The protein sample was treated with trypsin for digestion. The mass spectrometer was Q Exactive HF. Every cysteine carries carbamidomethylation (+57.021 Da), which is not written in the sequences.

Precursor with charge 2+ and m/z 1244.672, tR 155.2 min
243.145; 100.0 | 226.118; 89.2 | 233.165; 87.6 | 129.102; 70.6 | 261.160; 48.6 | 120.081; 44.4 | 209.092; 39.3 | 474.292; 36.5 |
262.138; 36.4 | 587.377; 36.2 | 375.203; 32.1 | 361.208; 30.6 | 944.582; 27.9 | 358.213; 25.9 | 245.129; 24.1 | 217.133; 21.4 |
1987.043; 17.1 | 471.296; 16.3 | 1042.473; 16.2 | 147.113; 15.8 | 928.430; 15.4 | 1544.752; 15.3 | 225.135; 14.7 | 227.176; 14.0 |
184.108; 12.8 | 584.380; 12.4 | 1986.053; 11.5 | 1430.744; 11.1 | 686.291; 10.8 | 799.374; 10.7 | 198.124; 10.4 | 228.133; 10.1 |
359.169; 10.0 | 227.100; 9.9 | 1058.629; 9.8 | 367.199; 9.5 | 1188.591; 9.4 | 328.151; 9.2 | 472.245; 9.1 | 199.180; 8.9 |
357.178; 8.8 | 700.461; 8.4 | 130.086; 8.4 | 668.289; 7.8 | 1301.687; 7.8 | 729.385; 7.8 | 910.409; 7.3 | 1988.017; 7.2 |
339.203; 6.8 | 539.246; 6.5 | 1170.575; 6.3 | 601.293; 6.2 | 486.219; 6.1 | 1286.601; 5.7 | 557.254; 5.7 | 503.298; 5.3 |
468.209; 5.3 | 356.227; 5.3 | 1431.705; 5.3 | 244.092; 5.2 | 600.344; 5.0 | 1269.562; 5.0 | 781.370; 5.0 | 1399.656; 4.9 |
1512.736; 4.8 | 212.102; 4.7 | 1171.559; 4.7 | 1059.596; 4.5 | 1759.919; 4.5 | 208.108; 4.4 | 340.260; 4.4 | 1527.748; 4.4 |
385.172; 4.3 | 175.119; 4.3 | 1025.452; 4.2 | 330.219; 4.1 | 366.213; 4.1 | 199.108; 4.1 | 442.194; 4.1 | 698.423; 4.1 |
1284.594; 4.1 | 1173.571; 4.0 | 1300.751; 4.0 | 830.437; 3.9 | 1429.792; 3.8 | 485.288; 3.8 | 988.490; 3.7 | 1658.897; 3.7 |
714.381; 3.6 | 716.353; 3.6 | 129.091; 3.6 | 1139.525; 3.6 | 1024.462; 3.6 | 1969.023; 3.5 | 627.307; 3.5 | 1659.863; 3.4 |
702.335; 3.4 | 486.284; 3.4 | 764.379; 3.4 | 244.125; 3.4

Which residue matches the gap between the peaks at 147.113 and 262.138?
Gap 115.025: aspartate (D), residue mass 115.027.

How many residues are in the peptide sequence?
22 residues.

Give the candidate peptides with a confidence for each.
FINKPETGTAELENPFILLVDK (confidence 0.99)

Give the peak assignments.
147.113 is y1, 262.138 is y2, 361.208 is y3, 474.292 is y4, 587.377 is y5, 700.461 is y6, 944.582 is y8, 1058.629 is y9, 1300.751 is y11, 1429.792 is y12, 1658.897 is y15, 1986.053 is y18, 261.160 is b2, 375.203 is b3, 503.298 is b4, 600.344 is b5, 830.437 is b7, 1188.591 is b11, 1544.752 is b14, 129.102 is y1-H2O, 130.086 is y1-NH3, 1969.023 is y18-NH3, 485.288 is b4-H2O, 1170.575 is b11-H2O, 1171.559 is b11-NH3, 233.165 is a2, 184.108 is NP-CO internal, 199.180 is IL-CO internal, 212.102 is NP internal, 217.133 is PF-CO internal, 227.176 is IL internal, 228.133 is IN internal, 243.145 is NK internal, 244.092 is EN internal, 245.129 is PF internal, 328.151 is PET internal, 340.260 is ILL internal, 356.227 is INK internal, 357.178 is LEN internal, 358.213 is PFI internal, 359.169 is NPF internal, 385.172 is PETG internal, 471.296 is PFIL internal, 486.219 is ELEN internal, 557.254 is PETGTA internal, 584.380 is PFILL internal, 120.081 is imm. F, 1987.043 is y18 isotope

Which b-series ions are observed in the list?
b2, b3, b4, b5, b7, b11 and b14.

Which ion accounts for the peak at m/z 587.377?
The peak at m/z 587.377 is y5: the last 5 residues (LLVDK), charge 1+.

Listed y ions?
y1, y2, y3, y4, y5, y6, y8, y9, y11, y12, y15 and y18.